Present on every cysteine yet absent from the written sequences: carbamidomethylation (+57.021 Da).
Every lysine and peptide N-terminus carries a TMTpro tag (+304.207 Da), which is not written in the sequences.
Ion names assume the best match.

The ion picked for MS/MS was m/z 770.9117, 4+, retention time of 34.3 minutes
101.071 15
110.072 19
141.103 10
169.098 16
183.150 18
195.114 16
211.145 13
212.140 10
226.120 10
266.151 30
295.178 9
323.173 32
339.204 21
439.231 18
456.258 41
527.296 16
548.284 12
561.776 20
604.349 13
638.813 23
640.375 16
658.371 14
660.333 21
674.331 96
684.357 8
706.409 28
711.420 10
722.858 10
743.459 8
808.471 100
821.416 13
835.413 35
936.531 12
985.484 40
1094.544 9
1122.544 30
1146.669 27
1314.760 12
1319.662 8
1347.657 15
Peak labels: 456.258 y4, 527.296 y5, 640.375 y6, 711.420 y7, 808.471 y8, 936.531 y9, 1146.669 y11, 1314.760 y13, 706.409 y14 2+, 684.357 b3, 985.484 b6, 1122.544 b7, 561.776 b7 2+, 638.813 b9 2+, 1347.657 b10, 674.331 b10 2+, 722.858 b11 2+, 835.413 b13 2+, 439.231 y4-NH3, 1094.544 a7, 1319.662 a10, 141.103 AP-CO internal, 169.098 AP internal, 183.150 PL-CO internal, 195.114 PP internal, 211.145 PL internal, 226.120 PQ internal, 266.151 APP internal, 323.173 PPQ internal, 339.204 PLQ internal, 548.284 PGAPPQ internal, 604.349 PPAPLQ internal, 101.071 imm. Q, 110.072 imm. H
Match: YSEATEHPGAPPQPPAPLQPALAPPSR
How sure: 0.99
PTMs: only the fixed ones; Elemental formula: C133[13C]7H215N35[15N]2O41; Theoretical neutral mass: 3079.6052 Da; Precursor mass error: +4.1 ppm; Share of listed intensity explained: 91%; Bond coverage: 15 of 26; Organism: Mus musculus; Measured neutral mass: 3079.618 Da

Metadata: The material is from Mus musculus. Sample conditions: material: medial prefrontal cortex. Enzyme used for proteolysis: trypsin. Acquisition was done on Orbitrap Fusion Lumos.